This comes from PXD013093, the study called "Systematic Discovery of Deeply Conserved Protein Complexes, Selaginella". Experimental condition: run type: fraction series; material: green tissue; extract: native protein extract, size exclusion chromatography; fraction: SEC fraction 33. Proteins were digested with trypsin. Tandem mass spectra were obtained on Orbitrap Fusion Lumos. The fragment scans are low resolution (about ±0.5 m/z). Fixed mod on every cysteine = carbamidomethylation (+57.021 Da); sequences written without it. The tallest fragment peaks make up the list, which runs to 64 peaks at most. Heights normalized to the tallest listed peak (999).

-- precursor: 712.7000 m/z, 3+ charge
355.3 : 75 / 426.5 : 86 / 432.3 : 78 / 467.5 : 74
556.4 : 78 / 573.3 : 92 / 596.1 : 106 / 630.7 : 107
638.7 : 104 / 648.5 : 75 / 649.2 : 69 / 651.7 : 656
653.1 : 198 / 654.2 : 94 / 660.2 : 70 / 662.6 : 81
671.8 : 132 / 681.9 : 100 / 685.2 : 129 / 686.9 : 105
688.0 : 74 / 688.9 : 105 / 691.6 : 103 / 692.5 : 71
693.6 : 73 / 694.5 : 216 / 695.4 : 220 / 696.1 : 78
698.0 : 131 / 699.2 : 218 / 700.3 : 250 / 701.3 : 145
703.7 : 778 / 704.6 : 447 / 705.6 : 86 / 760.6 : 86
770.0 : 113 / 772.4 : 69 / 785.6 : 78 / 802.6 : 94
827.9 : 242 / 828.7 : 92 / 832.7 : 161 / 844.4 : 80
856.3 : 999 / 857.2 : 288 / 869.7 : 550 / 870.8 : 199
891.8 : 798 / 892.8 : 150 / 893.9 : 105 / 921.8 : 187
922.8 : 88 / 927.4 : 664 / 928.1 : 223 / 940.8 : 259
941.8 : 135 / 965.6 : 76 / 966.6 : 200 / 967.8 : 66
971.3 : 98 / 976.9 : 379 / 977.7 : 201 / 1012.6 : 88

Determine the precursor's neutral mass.
From (m/z − 1.00728) × 3 we get 2135.078 Da.

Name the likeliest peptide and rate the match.
IAVAAGDTGNVHVVPSSEAWR - confident

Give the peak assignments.
355.3 -> b4, 426.5 -> b5, 432.3 -> y3, 648.5 -> y5, 651.7 -> y19+++, 653.1 -> b14++, 770.0 -> y14++, 827.9 -> y15++, 832.7 -> y7, 856.3 -> y16++, 891.8 -> y17++, 927.4 -> y18++, 976.9 -> y19++